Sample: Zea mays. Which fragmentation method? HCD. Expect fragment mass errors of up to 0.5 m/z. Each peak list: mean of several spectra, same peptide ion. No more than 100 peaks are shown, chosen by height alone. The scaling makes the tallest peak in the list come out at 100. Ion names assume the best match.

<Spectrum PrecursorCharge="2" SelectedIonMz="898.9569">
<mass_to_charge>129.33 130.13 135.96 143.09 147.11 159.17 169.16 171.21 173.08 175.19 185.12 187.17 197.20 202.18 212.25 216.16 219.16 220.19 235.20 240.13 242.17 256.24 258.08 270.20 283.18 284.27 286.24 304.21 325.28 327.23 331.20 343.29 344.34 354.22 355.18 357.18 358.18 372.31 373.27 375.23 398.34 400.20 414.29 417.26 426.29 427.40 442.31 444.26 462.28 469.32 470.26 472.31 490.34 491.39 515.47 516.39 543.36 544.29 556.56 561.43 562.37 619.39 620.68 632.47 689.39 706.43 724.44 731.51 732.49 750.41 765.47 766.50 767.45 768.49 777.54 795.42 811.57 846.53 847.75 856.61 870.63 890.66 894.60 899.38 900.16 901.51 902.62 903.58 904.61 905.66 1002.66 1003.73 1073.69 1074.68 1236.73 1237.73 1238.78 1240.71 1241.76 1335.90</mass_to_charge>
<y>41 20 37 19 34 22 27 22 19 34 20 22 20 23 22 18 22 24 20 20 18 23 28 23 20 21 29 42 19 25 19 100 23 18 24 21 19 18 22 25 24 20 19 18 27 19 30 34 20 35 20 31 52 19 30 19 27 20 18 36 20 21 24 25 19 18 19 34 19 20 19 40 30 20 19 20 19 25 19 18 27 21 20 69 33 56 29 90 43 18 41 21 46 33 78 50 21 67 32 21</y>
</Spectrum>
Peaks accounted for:
* 147.11 = y1
* 343.29 = y3
* 490.34 = y4
* 561.43 = y5
* 632.47 = y6
* 731.51 = y7
* 846.53 = y8
* 903.58 = y9
* 1002.66 = y10
* 1073.69 = y11
* 1236.73 = y12
* 1335.90 = y13
* 304.21 = b3
* 375.23 = b4
* 462.28 = b5
* 724.44 = b7
* 795.42 = b8
* 894.60 = b9
* 325.28 = y3-H2O
* 472.31 = y4-H2O
* 171.21 = b2-H2O
* 286.24 = b3-H2O
* 357.18 = b4-H2O
* 444.26 = b5-H2O
* 543.36 = b6-H2O
* 706.43 = b7-H2O
* 135.96 = Y immonium
* 491.39 = y4 13C
* 732.49 = y7 13C
* 904.61 = y9 13C
* 1003.73 = y10 13C
* 1074.68 = y11 13C
* 1237.73 = y12 13C
Ranked matches:
1) TSDASVYAVGDVAAFPVK	0.99
Mods: none
Molecular formula: C81H125N19O27
Theoretical neutral mass: 1795.8992 Da
Share of listed intensity explained: 41%
Order not shown by the fragments: T1-D3, P16-V17